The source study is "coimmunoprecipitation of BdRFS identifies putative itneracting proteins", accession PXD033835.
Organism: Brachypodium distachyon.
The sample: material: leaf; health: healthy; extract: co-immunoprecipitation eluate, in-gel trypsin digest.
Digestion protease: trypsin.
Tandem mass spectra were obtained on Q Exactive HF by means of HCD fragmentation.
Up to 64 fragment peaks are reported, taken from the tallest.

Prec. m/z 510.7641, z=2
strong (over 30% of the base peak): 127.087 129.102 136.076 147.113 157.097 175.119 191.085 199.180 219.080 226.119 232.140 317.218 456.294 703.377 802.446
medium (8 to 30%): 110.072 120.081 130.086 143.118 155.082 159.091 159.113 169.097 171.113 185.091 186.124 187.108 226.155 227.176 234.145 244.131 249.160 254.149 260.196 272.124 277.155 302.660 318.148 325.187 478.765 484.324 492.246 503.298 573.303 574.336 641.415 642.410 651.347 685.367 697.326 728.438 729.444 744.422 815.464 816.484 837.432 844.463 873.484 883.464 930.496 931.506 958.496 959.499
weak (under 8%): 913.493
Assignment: M[Oxidation]AVEAWGLK 99%
PTMs: oxidation on M1
Precursor mass error: +2.6 ppm
Bonds covered: 8 of 8
Protein match: Aminotransferase class V domain-containing protein (BRADI_3g39750v3, A0A0Q3FGU5)
Species: Brachypodium distachyon
Precursor neutral mass: 1019.514 Da
Fragment assignments:
147.113,y1
260.196,y2
317.218,y3
503.298,y4
574.336,y5
703.377,y6
802.446,y7
873.484,y8
219.080,b2
318.148,b3
129.102,y1-18
130.086,y1-17
685.367,y6-18
155.082,b2-64
254.149,b3-64
697.326,b7-64
191.085,a2
478.765,parent-64^2
159.091,Imm-W